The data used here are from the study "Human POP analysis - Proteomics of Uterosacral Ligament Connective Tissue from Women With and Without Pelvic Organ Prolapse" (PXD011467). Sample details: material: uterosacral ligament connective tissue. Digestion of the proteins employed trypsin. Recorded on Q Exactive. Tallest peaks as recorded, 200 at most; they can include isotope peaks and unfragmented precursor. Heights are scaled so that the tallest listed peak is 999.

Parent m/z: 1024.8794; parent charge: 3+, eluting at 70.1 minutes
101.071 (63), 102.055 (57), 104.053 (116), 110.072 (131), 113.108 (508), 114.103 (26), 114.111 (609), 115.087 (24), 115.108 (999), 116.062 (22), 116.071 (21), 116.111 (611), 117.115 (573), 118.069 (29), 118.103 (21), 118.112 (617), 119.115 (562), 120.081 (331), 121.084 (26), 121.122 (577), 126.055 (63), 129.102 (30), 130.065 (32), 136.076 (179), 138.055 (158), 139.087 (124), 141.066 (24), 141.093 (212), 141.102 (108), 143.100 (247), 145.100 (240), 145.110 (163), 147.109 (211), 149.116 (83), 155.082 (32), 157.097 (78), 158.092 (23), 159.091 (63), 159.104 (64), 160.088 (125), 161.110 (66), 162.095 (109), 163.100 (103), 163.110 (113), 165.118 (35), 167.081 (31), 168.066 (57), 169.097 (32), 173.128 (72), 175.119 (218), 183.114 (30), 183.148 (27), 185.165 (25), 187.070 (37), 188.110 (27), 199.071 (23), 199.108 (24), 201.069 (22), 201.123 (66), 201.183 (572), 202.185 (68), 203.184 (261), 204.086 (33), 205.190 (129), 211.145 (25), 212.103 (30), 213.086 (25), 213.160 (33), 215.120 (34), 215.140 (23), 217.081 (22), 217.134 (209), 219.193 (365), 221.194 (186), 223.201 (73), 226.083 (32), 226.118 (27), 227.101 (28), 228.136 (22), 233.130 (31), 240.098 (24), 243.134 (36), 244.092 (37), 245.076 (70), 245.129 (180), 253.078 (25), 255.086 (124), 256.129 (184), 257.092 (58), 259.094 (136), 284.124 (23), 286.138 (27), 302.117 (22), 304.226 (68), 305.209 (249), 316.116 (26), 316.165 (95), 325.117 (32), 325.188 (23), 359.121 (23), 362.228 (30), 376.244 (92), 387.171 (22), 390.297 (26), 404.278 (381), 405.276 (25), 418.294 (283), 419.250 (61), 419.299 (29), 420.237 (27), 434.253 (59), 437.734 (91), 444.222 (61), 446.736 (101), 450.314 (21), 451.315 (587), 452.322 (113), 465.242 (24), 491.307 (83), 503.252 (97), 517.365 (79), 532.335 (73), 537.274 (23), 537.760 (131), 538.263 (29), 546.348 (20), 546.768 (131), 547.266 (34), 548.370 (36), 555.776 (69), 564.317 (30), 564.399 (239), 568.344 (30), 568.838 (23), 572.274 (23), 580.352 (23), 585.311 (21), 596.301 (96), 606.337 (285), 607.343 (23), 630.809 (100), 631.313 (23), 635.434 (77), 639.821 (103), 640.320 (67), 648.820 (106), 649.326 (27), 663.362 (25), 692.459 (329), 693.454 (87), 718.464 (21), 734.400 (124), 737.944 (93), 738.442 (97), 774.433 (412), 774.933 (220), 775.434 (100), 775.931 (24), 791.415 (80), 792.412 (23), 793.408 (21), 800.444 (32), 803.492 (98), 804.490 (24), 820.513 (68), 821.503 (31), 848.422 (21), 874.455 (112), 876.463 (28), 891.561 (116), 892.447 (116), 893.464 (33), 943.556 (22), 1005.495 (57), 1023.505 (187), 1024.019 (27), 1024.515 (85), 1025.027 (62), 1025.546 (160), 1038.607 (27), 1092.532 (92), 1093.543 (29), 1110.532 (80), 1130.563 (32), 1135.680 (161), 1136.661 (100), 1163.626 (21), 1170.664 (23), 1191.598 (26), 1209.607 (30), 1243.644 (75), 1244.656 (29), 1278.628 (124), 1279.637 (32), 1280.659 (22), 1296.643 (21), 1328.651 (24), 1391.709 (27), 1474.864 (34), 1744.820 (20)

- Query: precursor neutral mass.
  3071.616 Da; that is (m/z − 1.00728) times 3.

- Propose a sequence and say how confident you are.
  (+304.21)-VSN(+0.98)GAGTMSVSLVADENPFAQGALK(+304.21) (almost certain)

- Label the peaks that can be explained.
  451.315: y1, 564.399: y2, 635.434: y3, 692.459: y4, 820.513: y5, 891.561: y6, 1038.607: y7, 1135.680: y8, 568.344: y8^2, 404.278: b1, 491.307: b2, 606.337: b3, 663.362: b4, 734.400: b5, 791.415: b6, 1110.532: b9, 1209.607: b10, 1296.643: b11, 803.492: y5-NH3, 874.455: b7-H2O, 1005.495: b8-H2O, 1092.532: b9-H2O, 1191.598: b10-H2O, 1278.628: b11-H2O, 1391.709: b12-H2O, 244.092: int N(+0.98)GA, 286.138: int VAD, 316.165: int PFA, 444.222: int PFAQ, 572.274: int PFAQGA, 101.071: Imm-Q, 102.055: Imm-E, 104.053: Imm-M, 305.209: intact tag, 113.108: reporter, 114.103: reporter, 114.111: reporter, 115.108: reporter, 116.111: reporter, 117.115: reporter, 118.103: reporter, 118.112: reporter, 119.115: reporter, 121.122: reporter, 452.322: y1 isotope, 607.343: b3 isotope, 792.412: b6 isotope, 793.408: b6 2nd isotope, 804.490: y5-NH3 isotope, 1093.543: b9-H2O isotope, 1279.637: b11-H2O isotope

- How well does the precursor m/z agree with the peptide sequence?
  We calculate m/z 1024.8759, so the error is +3.4 ppm.

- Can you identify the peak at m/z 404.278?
  The ion b1 gives the peak at m/z 404.278; it corresponds to the first residue (V), charge 1+.

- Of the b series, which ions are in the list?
  b1, b2, b3, b4, b5, b6, b9, b10 and b11.